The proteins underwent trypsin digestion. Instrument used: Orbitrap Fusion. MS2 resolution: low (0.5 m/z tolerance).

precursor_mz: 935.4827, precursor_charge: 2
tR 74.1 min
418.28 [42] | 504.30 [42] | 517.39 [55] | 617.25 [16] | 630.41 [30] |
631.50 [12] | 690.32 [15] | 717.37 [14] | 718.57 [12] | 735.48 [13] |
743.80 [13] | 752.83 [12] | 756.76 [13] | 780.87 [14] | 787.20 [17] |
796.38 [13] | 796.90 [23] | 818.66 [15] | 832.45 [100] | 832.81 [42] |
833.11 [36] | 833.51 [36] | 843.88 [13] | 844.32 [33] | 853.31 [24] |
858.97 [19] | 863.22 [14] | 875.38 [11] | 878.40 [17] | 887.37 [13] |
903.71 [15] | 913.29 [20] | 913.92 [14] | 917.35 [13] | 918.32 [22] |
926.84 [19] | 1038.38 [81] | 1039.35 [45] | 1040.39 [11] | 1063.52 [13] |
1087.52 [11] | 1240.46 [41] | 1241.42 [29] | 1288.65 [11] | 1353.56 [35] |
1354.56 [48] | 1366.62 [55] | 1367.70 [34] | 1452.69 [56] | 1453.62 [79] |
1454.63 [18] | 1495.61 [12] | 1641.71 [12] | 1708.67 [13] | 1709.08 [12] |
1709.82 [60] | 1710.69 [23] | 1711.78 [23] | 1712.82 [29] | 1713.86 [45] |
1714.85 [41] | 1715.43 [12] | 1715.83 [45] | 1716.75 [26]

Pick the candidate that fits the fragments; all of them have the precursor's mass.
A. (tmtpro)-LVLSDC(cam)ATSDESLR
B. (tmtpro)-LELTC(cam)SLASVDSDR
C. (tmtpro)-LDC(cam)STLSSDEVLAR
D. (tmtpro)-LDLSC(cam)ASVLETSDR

The answer is A. Matching the b and y ions to the spectrum gives 14 for A, 2 for B, 3 for C and 2 for D.

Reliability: firm, 99%
Peak labels: 418.28: b1, 504.30: y4, 517.39: b2, 630.41: b3, 631.50: b3 M+1, 717.37: b4, 832.45: b5, 878.40: y8, 1038.38: y9, 1039.35: y9 M+1, 1063.52: b7, 1240.46: y11, 1241.42: y11 M+1, 1353.56: y12, 1366.62: b10, 1367.70: b10 M+1, 1452.69: y13, 1495.61: b11